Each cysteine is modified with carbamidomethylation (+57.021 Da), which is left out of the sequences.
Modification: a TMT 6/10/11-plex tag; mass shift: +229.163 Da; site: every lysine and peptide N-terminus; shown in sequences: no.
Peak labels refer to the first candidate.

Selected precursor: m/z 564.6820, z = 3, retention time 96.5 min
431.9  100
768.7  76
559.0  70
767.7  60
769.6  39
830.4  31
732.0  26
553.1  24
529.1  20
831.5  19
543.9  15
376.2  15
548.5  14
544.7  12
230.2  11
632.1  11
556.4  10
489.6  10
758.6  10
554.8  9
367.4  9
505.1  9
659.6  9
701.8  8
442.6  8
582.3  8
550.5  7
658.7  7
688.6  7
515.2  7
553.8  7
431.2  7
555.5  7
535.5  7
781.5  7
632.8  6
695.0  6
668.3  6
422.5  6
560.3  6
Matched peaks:
367.4: y2^2+
376.2: y1
431.9: y3^2+
489.6: y4^2+
529.1: b3
559.0: parent-H2O^3+
582.3: y5^2+
632.1: y6^2+
658.7: b7^2+
688.6: y7^2+
830.4: b5
831.5: b5 13C
Ranked matches:
#1 SIVWDEKK, 99%
Modified residues: only the fixed ones | Chemical formula: C70[13C]12H133N14[15N]3O20 | Bond coverage: 7 of 7 | From protein: Protein transport protein Sec16A (SEC16A, O15027) | Location: 2130-2137 | Taxon: Homo sapiens | Order not shown by the fragments: none

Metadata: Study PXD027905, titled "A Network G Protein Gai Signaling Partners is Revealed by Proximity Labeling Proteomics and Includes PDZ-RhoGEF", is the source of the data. This one is from Homo sapiens. The peptides come from proteins digested with trypsin. Instrument: Orbitrap Fusion, CID. Fragment tolerance: 0.5 m/z.